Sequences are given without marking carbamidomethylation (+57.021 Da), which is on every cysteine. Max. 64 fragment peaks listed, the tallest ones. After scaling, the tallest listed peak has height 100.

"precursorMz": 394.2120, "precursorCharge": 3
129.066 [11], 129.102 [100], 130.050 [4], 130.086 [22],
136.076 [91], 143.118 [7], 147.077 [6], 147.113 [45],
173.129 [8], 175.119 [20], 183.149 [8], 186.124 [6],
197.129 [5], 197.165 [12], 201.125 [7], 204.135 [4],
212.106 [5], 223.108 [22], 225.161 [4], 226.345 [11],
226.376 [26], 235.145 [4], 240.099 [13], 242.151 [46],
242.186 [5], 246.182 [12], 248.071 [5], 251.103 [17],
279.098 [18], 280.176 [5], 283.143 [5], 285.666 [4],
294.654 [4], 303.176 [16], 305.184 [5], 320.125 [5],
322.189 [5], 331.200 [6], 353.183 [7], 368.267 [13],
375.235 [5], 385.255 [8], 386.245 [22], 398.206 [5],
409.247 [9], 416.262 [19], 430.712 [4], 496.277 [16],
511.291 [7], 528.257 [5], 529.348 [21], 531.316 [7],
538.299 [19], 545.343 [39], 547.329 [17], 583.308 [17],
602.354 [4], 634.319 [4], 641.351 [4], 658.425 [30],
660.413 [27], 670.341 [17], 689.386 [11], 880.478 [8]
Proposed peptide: N(deam)GKPISSSYVK, confident
Monoisotopic mass: 1179.6136 Da
Mass error: +0.5 ppm
Explained intensity: 37%
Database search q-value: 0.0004
Measured neutral mass: 1179.614 Da
Fragment assignments: 129.102 y1-H2O, 136.076 imm Y, 147.113 y1, 130.086 y1-NH3, 670.341 y6, 583.308 y5, 496.277 y4, 246.182 y2, 409.247 y3, 880.478 y8, 511.291 b5, 283.143 b3-H2O, 398.206 b4

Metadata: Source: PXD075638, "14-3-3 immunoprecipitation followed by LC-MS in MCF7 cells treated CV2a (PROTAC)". Source species: Homo sapiens. Conditions of this sample: strain: MCF7; material: cells; extract: pan-14-3-3 immunoprecipitation. Digestion protease: trypsin. The spectra come from Orbitrap Exploris 480, and fragmentation was by HCD.